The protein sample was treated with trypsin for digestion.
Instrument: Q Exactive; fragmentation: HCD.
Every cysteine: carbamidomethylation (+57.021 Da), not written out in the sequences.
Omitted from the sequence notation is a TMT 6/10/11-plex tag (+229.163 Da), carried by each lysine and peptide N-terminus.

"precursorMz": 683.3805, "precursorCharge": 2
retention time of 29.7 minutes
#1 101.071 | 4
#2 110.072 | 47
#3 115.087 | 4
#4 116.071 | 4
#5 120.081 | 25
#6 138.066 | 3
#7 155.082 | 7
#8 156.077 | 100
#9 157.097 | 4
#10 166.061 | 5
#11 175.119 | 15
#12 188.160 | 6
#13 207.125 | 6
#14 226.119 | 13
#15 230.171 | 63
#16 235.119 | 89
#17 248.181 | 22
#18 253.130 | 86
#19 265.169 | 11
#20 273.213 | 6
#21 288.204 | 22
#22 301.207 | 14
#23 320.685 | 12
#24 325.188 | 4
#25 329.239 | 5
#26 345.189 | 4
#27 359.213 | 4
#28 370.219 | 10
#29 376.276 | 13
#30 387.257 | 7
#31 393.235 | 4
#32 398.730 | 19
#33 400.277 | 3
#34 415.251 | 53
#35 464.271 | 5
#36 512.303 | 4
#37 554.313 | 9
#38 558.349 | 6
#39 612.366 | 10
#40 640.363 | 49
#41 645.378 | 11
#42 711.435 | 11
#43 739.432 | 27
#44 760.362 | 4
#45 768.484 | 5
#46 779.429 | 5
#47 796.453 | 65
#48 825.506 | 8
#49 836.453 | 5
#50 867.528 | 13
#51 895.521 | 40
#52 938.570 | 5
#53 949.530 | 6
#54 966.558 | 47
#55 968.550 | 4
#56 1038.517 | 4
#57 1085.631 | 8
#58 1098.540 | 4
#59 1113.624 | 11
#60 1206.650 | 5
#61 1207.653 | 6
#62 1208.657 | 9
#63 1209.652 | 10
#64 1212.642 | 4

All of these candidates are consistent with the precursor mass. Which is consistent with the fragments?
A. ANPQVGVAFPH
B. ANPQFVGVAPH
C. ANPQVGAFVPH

Result: A, ANPQVGVAFPH. Count of matched b and y ions: 11 for A, 7 for B and 9 for C.

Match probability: 99%
Interpreted peaks: {"y1": 156.08, "y2": 253.13, "b1": 301.21, "b2": 415.25, "b3": 512.30, "b4": 640.36, "b5": 739.43, "b6": 796.45, "b7": 895.52, "b8": 966.56, "b9": 1113.62, "y1-H2O": 138.07, "y2-H2O": 235.12, "b6-NH3": 779.43, "b8-NH3": 949.53, "a1": 273.21, "a2": 387.26, "a4": 612.37, "a5": 711.44, "a7": 867.53, "a8": 938.57, "a9": 1085.63, "internal-VG": 157.10, "internal-PQ": 226.12, "internal-PQV": 325.19, "imm(Q)": 101.07, "imm(H)": 110.07, "imm(F)": 120.08, "whole tag": 230.17}